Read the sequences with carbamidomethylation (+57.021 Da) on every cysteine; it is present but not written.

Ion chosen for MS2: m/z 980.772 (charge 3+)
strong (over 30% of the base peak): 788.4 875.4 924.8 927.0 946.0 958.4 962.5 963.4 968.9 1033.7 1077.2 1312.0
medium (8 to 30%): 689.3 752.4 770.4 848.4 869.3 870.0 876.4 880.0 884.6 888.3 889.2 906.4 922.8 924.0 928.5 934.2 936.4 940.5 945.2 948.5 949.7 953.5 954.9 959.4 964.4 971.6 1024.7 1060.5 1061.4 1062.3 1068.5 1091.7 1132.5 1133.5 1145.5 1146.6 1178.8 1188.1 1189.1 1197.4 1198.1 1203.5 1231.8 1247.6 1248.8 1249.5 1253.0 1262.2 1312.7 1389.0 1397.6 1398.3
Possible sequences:
1) GVSSIACISVNDPFVM[Oxidation]DAWGENQGAN[Deamidated]GK (0.35)
2) GVSSIACISVNDPFVM[Oxidation]DAWGEN[Deamidated]QGANGK (0.35)
3) GVSSIACISVNDPFVM[Oxidation]DAWGENQ[Deamidated]GANGK (0.15)
Localization is not certain.
Source protein: Peroxiredoxin-5 (CGI_10027917, K1R7F8)
Fragment annotation for the first candidate:
- 689.3: y7+
- 770.4: b8-H2O+
- 788.4: b8+
- 869.3: y16++
- 875.4: y9+ or b9+
- 927.0: y17++
- 940.5: b18++
- 1033.7: y19++ or b19++
- 1061.4: y10+
- 1062.3: y10+ iso1
- 1077.2: y20++
- 1132.5: y11+
- 1133.5: y21++
- 1203.5: b12+
- 1247.6: y12+ or b23++
- 1312.0: b25++
- 1397.6: b27++

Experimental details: Sample from Magallana gigas. Sample conditions: material: gill mitochondria; extract: phosphoprotein-enriched mitochondrial proteins. Enzyme: trypsin. The data were collected using CID fragmentation. Fragment m/z values are accurate only to about 0.5.